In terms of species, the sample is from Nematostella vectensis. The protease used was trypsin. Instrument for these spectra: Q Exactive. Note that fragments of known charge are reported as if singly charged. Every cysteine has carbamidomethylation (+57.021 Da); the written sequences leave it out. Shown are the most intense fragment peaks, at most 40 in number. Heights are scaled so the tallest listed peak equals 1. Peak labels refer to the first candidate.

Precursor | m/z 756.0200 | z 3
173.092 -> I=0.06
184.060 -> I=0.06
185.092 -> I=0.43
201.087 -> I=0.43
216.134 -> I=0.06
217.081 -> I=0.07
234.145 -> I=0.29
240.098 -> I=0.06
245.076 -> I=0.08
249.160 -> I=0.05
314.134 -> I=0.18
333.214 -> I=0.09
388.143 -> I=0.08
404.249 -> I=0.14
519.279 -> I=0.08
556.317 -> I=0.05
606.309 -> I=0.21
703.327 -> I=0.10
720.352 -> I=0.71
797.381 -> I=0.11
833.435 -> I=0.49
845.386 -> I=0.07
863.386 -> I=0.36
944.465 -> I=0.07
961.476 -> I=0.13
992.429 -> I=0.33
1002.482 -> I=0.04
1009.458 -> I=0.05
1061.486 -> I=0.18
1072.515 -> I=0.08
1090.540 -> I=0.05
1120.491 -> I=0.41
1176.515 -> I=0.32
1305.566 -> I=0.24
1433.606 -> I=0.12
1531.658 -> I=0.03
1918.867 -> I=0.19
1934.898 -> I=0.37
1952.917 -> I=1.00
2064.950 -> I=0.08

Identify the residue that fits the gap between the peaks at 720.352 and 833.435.
Spacing 113.083 -> leucine or isoleucine (L/I), residue mass 113.084.

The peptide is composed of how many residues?
20 residues in total.

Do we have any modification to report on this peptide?
Yes, this peptide carries acetylation on the N-terminus.

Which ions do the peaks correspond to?
ion	m/z
y(2) +SK	234.145
y(3) +V	333.214
y(4) +A	404.249
y(5) +D	519.279
y(6) +S	606.309
y(7) +N	720.352
y(8) +L	833.435
y(10) +EQ	1090.540
y(17)	1952.917
b(2) +[+42.0106]-AA	185.092
b(3) +E	314.134
b(7)	797.381
b(9) +YT	1061.486
b(10) +D	1176.515
b(11) +E	1305.566
b(12) +Q	1433.606
y(2)-H2O	216.134
y(7)-NH3	703.327
y(9)-NH3	944.465
y(10)-H2O	1072.515
y(17)-H2O	1934.898
y(18)-NH3	2064.950
internal AE-CO	173.092
internal AE	201.087
internal TD	217.081
internal DE	245.076
internal NSDA	388.143

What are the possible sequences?
[+42.0106]-AAEPTREYTDEQLNSDAVSK
Confidence: 0.99
Next best: -